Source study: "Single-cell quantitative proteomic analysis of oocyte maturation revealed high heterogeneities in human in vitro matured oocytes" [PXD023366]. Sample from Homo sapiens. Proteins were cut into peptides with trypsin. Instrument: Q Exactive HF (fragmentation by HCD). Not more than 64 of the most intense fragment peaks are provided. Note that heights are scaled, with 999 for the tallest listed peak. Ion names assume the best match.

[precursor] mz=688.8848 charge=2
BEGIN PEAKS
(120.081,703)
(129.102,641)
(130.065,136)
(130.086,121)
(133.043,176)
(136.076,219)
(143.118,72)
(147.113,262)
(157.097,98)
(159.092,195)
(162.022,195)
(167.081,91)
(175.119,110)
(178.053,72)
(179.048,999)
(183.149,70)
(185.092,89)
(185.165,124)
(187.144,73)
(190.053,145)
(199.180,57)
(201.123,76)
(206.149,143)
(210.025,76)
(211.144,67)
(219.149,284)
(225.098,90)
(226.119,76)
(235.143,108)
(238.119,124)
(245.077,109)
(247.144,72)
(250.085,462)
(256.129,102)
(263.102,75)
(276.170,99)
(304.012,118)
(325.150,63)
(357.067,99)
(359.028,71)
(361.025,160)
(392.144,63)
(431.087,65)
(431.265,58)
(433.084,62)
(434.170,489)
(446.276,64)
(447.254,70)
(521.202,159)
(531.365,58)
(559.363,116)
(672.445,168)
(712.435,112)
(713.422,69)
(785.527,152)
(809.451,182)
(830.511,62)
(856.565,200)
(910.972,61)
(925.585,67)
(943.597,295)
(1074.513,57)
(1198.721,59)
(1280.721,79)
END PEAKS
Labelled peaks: 120.081: imm. F, 133.043: imm. C(cam), 179.048: y(1), 238.119: int(ASP-H2O), 250.085: y(2), 256.129: int(ASP), 431.265: int(GFLL), 434.170: y(4), 446.276: b(4), 521.202: y(5), 531.365: a(5), 559.363: b(5), 672.445: b(6), 785.527: b(7), 856.565: b(8), 925.585: b(9)-H2O, 943.597: b(9), 1198.721: b(12)
Ranked matches:
1) KGFLLLLASPSAC(cam) (very strong, 99%)
Modified residues: carbamidomethylation on C13; Monoisotopic mass: 1375.7534 Da; Precursor mass error: +1.2 ppm; Bond coverage: 8 of 12; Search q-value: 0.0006; Protein: Inactive protein-arginine deiminase type-6 (PADI6, Q6TGC4); Position in protein: 498-510; Protein's organism: Homo sapiens; Order not shown by the fragments: K1-L4, P10-S11